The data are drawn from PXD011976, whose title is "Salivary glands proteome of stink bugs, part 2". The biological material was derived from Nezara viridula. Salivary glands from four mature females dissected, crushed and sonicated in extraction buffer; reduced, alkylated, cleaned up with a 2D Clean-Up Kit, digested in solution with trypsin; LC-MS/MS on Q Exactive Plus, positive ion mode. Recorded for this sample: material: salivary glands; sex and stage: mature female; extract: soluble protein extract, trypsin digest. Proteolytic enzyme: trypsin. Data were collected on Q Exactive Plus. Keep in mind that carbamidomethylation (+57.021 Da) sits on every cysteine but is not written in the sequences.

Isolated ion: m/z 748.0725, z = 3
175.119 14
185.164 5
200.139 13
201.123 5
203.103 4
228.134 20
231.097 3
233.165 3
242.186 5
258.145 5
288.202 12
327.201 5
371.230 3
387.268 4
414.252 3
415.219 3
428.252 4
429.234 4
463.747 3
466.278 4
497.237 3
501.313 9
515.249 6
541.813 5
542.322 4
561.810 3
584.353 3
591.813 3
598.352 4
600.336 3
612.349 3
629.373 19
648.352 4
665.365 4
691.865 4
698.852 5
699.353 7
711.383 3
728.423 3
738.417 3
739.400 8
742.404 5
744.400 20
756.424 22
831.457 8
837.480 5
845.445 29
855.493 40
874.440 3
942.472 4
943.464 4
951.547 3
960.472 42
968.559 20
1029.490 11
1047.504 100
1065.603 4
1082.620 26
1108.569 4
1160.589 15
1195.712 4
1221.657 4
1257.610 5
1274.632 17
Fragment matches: 1047.504 = y9, 960.472 = y8, 855.493 = b8, 845.445 = y7, 1082.620 = b10, 756.424 = b7, 228.134 = internal IN, 744.400 = y6, 629.373 = y5, 1274.632 = y11, 1160.589 = y10, 175.119 = y1, 200.139 = internal IN-CO, 288.202 = y2, 1029.490 = y9-H2O, 501.313 = y4, 739.400 = b7-NH3, 515.249 = y9-H2O²⁺, 541.813 = b10²⁺, 327.201 = internal VIN, 837.480 = b8-H2O, 1257.610 = y11-NH3, 742.404 = precursor-NH3³⁺, 242.186 = b2, 201.123 = internal IS, 258.145 = internal KE, 598.352 = b11²⁺, 387.268 = y3, 1065.603 = b10-NH3, 1195.712 = b11, 942.472 = y8-H2O, 428.252 = b8²⁺, 612.349 = y5-NH3, 600.336 = b5, 371.230 = b3, 951.547 = b9-NH3, 738.417 = b7-H2O
Possible sequences: {"LKEQTGVVINISDTDQNVIR": 0.99}
Mods: none | Chemical formula: C95H164N28O34 | Theoretical neutral mass: 2241.1965 Da | Precursor mass error: -0.4 ppm | Intensity explained: 80% | Bond coverage: 16 of 19 | From protein: K Homology domain-containing protein (NEZAVI_LOCUS5212, A0A9P0H3T1) | Taxon: Nezara viridula | Neutral mass: 2241.196 Da | Stretches of unproven order: L1-K2, Q4-T5, G6-V7